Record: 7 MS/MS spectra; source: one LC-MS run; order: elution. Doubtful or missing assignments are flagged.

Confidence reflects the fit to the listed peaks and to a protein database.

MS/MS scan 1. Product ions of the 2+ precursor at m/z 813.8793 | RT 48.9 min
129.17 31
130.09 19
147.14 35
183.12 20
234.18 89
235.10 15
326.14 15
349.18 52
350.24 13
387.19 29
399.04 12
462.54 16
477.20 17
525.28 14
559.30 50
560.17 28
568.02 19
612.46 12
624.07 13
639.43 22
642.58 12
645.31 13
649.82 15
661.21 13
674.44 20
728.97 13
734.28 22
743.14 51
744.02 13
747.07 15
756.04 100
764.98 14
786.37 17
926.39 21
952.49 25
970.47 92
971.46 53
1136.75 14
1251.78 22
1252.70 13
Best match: TERPQSSTT(+79.97)PIDSK
ID confidence: likely
Competing matches: TERPQSST(+79.97)TPIDSK - long shot
Protein match: Serine/threonine-protein phosphatase 2B catalytic subunit A2 (CMP2, P14747)
Annotated peaks (first sequence):
y1-H2O: 129.17
y1: 147.14
y2: 234.18
y3: 349.18
y3 M+1: 350.24
b3: 387.19
y5: 559.30
b5: 612.46
y12-H3PO4++: 649.82
p-H3PO4++: 764.98
b7: 786.37
b9-H3PO4: 970.47
b9-H3PO4 M+1: 971.46

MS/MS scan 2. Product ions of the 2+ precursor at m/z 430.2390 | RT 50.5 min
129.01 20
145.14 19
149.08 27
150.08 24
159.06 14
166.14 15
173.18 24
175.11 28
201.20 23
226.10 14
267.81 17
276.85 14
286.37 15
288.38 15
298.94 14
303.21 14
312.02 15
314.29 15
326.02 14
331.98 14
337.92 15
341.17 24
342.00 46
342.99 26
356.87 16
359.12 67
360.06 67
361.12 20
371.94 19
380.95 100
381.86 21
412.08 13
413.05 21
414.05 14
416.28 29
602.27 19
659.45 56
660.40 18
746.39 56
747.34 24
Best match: LSGGELQR
ID confidence: toss-up
Competing matches: LSEVQQR - long shot
Annotated peaks (first sequence):
a2: 173.18
y1: 175.11
b2: 201.20
y2: 303.21
y3: 416.28
y5: 602.27
y6: 659.45
y6 M+1: 660.40
y7: 746.39
y7 M+1: 747.34

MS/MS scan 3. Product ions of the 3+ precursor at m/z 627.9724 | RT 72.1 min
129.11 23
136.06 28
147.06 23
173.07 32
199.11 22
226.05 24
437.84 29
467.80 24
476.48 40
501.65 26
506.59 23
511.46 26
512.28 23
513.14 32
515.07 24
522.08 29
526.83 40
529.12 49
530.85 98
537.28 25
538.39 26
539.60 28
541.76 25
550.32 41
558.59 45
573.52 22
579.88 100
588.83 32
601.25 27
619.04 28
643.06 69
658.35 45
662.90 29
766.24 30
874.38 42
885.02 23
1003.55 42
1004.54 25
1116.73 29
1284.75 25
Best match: LS(+79.97)SETPALESEGPQTKK
ID confidence: toss-up
Competing matches: LSS(+79.97)ETPALESEGPQTKK - long shot; LSSET(+79.97)PALESEGPQTKK - long shot
Protein match: Multisite-specific tRNA:(cytosine-C(5))-methyltransferase (NCL1, P38205)
Annotated peaks (first sequence):
y1-H2O: 129.11
y1: 147.06
y8++: 437.84
y10++: 558.59
y5: 601.25
y12++: 643.06
y6: 658.35
b7: 766.24
y8: 874.38
y16++: 885.02
y9: 1003.55
y9 M+1: 1004.54
y10: 1116.73
y12: 1284.75

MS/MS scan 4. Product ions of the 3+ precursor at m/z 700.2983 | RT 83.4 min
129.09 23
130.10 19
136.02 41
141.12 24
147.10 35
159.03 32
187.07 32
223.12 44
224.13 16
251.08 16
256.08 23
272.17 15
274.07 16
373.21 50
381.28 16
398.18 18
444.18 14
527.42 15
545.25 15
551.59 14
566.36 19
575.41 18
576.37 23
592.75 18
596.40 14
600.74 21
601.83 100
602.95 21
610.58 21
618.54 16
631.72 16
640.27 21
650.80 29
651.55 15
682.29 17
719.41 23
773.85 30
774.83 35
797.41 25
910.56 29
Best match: GESYQS(+79.97)AEQEIDHTAPEK
ID confidence: toss-up
Competing matches: GES(+79.97)YQSAEQEIDHTAPEK - long shot; GESY(+79.97)QSAEQEIDHTAPEK - long shot
Protein match: Uncharacterized protein YLR257W (YLR257W, Q06146)
Annotated peaks (first sequence):
y1-H2O: 129.09
imm(Y): 136.02
y1: 147.10
a2: 159.03
b2: 187.07
y4++: 223.12
b3-H2O: 256.08
b3: 274.07
y3: 373.21
y4: 444.18
y5: 545.25
y10-H2O++: 575.41
y6: 682.29
y7: 797.41
y8: 910.56

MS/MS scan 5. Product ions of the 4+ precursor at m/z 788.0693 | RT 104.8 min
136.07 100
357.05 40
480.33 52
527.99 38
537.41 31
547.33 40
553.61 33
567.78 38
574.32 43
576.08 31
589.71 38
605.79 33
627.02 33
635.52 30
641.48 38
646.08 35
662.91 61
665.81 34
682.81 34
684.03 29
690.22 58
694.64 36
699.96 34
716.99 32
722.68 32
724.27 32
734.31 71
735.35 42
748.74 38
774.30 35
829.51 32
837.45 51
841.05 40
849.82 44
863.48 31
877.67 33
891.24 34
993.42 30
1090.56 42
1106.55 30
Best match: S(+79.97)DEEHTFETADAGSS(+79.97)ATYPMQC(+57.02)SALRK
ID confidence: long shot
Competing matches: S(+79.97)DEEHTFETADAGS(+79.97)SATYPMQC(+57.02)SALRK - long shot; SDEEHT(+79.97)FETADAGSS(+79.97)ATYPMQC(+57.02)SALRK - long shot; S(+79.97)DEEHTFETADAGSSAT(+79.97)YPMQC(+57.02)SALRK - long shot
Annotated peaks (first sequence):
imm(Y): 136.07
y5: 574.32
y6: 734.31
y6 M+1: 735.35
y8: 993.42
y9: 1090.56

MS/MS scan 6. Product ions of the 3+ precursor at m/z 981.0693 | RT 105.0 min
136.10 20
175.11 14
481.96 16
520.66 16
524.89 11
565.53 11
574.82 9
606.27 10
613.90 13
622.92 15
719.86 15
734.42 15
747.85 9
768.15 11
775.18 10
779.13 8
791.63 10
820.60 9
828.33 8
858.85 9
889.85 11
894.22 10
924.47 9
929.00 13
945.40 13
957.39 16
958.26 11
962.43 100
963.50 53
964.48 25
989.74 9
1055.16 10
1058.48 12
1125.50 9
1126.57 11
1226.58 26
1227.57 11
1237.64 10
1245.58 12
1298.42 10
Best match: S(+79.97)DEEHTFETADAGSSATYPMQC(+57.02)SALR
ID confidence: toss-up
Competing matches: SDEEHT(+79.97)FETADAGSSATYPMQC(+57.02)SALR - long shot
Protein match: Eukaryotic translation initiation factor 5A-1 (HYP2, P23301)
Annotated peaks (first sequence):
imm(Y): 136.10
y1: 175.11
y8++: 481.96
b10-H3PO4++: 565.53
y5: 606.27
y10++: 613.90
b11-H3PO4++: 622.92
y6: 734.42
b6 or b14++: 779.13
b7-H3PO4: 828.33
y8-NH3: 945.40
b8-H3PO4: 957.39
b8-H3PO4 M+1: 958.26
y8: 962.43
y8 M+1: 963.50
b9-H3PO4: 1058.48
y9: 1125.50
y10: 1226.58
y10 M+1: 1227.57

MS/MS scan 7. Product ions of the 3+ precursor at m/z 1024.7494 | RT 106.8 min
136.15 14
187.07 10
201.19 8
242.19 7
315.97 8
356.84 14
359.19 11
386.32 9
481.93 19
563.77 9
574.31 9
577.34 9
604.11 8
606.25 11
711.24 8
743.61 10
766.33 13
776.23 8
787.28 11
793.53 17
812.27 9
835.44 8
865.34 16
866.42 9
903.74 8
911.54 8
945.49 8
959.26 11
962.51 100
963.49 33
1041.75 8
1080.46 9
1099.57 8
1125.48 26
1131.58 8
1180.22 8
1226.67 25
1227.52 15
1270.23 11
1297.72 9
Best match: MS(+79.97)DEEHTFETADAGSSATYPMQC(+57.02)SALR
ID confidence: likely
Competing matches: MSDEEHTFETADAGS(+79.97)SATYPMQC(+57.02)SALR - long shot; MSDEEHTFETADAGSS(+79.97)ATYPMQC(+57.02)SALR - long shot; MSDEEHT(+79.97)FETADAGSSATYPMQC(+57.02)SALR - long shot
Protein match: Eukaryotic translation initiation factor 5A-1 (HYP2, P23301)
Annotated peaks (first sequence):
imm(Y): 136.15
b2-H3PO4: 201.19
b3-H3PO4: 315.97
y3: 359.19
y8++: 481.93
y5: 606.25
b6-H3PO4: 711.24
b7-H3PO4: 812.27
y7: 865.34
y7 M+1: 866.42
y8-NH3: 945.49
b8-H3PO4: 959.26
y8: 962.51
y8 M+1: 963.49
y9: 1125.48
y10: 1226.67
y10 M+1: 1227.52
y11: 1297.72

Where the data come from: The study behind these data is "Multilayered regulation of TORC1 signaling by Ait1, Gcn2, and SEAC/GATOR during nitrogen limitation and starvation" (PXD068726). The origin of the sample is Saccharomyces cerevisiae. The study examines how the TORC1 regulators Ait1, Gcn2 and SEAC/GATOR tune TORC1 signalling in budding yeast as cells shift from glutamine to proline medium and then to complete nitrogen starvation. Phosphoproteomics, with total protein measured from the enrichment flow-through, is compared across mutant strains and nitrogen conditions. The protease used was trypsin. Mass spectrometer: Orbitrap Fusion Lumos. Fragment masses are of low resolution, good to about 0.5 m/z.